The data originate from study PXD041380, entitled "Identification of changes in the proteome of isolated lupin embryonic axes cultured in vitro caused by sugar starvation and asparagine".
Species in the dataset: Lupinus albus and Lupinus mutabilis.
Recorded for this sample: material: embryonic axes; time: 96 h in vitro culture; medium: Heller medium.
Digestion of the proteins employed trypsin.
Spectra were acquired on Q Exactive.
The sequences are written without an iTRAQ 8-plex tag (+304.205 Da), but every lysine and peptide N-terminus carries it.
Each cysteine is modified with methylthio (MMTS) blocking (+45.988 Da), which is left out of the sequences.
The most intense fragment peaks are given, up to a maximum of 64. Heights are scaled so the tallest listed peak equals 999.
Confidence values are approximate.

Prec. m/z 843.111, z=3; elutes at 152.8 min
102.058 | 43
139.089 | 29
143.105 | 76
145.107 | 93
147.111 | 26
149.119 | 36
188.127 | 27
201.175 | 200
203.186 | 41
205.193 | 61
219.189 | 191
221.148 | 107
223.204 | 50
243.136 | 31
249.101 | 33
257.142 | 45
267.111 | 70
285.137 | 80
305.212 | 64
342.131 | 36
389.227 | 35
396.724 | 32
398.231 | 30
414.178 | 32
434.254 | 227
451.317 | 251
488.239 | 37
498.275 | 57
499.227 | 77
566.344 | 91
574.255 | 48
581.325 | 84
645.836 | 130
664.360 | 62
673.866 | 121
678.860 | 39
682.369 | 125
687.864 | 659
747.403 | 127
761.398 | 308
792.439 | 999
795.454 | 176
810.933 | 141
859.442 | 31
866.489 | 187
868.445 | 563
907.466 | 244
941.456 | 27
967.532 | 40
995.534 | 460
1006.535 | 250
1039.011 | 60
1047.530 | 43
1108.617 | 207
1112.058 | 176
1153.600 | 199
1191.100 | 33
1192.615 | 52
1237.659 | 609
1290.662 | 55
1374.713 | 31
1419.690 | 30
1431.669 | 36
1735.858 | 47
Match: EFTLAEIEHFVDPEDK, 0.99
Mods: only the fixed ones
Elemental formula: C101[13C]14H175N25[15N]2O36
Monoisotopic mass: 2526.3103 Da
Intensity explained: 77%
Bonds covered: 14 of 15
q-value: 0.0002
Observed mass: 2526.311 Da
Order not shown by the fragments: P13-E14
Ion assignments: 451.317 y1 | 566.344 y2 | 792.439 y4 | 396.724 y4++ | 907.466 y5 | 1006.535 y6 | 1153.600 y7 | 1290.662 y8 | 645.836 y8++ | 1047.530 y15++ | 434.254 b1 | 581.325 b2 | 682.369 b3 | 795.454 b4 | 866.489 b5 | 995.534 b6 | 1108.617 b7 | 1237.659 b8 | 1374.713 b9 | 687.864 b9++ | 761.398 b10++ | 810.933 b11++ | 868.445 b12++ | 1039.011 b15++ | 664.360 b3-H2O | 678.860 b9-H2O++ | 859.442 b12-H2O++ | 967.532 a6 | 267.111 int EH | 285.137 int HF | 342.131 int DPE | 414.178 int EHF | 499.227 int HFVD | 305.212 tag ion